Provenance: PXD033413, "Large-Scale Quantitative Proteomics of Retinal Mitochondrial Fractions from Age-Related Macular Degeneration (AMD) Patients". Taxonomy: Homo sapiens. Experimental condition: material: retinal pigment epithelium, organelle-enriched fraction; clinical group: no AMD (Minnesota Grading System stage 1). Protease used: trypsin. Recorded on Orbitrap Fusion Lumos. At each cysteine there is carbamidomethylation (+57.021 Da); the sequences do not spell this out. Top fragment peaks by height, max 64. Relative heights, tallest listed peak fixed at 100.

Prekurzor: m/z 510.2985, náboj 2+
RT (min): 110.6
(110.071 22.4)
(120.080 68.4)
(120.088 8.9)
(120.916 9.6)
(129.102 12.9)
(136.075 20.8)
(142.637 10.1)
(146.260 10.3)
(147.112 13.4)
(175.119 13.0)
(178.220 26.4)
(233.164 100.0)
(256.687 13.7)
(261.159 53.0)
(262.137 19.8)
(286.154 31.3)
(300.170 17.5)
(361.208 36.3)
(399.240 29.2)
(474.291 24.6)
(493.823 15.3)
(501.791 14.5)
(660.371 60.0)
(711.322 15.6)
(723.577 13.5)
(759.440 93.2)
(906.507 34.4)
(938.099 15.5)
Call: LFVWIVDK
Certainty: confident
Could also be: n/a
Modifications: none; Molecular formula: C52H78N10O11; Error: -2.7 ppm; Share of listed intensity explained: 76%; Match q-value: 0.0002; Organism: Homo sapiens; Measured neutral mass: 1018.582 Da; Order taken from the database: none
Matched peaks: y1 at 147.112, y2 at 262.137, y3 at 361.208, y4 at 474.291, y5 at 660.371, y6 at 759.440, y7 at 906.507, b2 at 261.159, y1-H2O at 129.102, a2 at 233.164, prec-NH3 2+ at 501.791, internal-VW at 286.154, internal-WI at 300.170, internal-VWI at 399.240, imm(F) at 120.080